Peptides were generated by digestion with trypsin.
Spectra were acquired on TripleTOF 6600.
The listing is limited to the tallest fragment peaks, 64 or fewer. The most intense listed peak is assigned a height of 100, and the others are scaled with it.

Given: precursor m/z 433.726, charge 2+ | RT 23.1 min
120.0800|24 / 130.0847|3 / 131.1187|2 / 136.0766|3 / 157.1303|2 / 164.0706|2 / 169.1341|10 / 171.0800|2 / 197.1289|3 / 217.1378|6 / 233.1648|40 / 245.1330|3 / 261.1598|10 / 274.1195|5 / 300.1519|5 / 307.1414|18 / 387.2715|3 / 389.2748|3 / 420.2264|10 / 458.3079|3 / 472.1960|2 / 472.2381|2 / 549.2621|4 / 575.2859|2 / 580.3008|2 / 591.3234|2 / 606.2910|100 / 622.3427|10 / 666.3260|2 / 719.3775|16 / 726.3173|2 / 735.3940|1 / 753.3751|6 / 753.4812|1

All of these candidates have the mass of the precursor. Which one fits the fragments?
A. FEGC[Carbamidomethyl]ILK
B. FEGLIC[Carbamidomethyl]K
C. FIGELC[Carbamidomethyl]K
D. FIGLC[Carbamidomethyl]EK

Answer C: FIGELC[Carbamidomethyl]K.

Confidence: firm, 99%
Marked peaks:
mz,ion
606.2910,y5
233.1648,a2
120.0800,imm(F)
307.1414,y2
719.3775,y6
261.1598,b2
420.2264,y3
274.1195,int. LC[Carbamidomethyl]
549.2621,y4
130.0847,y1-17